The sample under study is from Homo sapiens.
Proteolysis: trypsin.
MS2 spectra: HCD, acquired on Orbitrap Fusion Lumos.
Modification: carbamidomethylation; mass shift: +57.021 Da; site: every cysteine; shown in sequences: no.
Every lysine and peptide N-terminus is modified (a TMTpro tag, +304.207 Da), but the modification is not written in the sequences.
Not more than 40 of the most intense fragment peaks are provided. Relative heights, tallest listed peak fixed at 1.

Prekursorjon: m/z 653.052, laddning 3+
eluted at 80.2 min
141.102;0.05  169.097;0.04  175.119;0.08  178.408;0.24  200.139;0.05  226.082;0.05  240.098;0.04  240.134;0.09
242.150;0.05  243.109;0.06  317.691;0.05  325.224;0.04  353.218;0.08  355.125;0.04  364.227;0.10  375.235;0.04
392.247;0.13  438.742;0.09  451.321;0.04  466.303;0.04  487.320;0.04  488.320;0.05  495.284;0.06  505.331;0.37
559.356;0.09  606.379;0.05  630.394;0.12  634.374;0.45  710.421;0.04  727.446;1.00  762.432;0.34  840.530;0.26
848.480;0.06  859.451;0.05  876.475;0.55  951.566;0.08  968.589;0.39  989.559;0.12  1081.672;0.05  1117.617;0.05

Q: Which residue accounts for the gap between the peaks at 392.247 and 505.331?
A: The gap amounts to 113.084; the matching residue is leucine or isoleucine (L/I) at residue mass 113.084.

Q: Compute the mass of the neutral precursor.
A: 1956.134 Da, i.e. (m/z − 1.00728) × 3.

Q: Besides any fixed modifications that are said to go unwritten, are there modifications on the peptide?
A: No modification to report.

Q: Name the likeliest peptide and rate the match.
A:
  SLEQNIQLPAALLSR, probability 99%

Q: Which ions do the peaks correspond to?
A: 141.102 -> int PA-CO; 169.097 -> int PA; 175.119 -> y1; 240.134 -> int PAA; 242.150 -> int IQ; 243.109 -> int QN; 353.218 -> int LPAA; 364.227 -> y7++; 375.235 -> y3; 392.247 -> b1; 466.303 -> int PAALL; 487.320 -> b2-H2O; 488.320 -> y4; 505.331 -> b2; 559.356 -> y5; 606.379 -> a3; 630.394 -> y6; 634.374 -> b3; 710.421 -> y7-NH3; 727.446 -> y7; 762.432 -> b4; 840.530 -> y8; 848.480 -> a5; 859.451 -> b5-NH3; 876.475 -> b5; 951.566 -> y9-NH3; 968.589 -> y9; 989.559 -> b6; 1081.672 -> y10; 1117.617 -> b7

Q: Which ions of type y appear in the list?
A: y1, y3, y4, y5, y6, y7, y8, y9 and y10.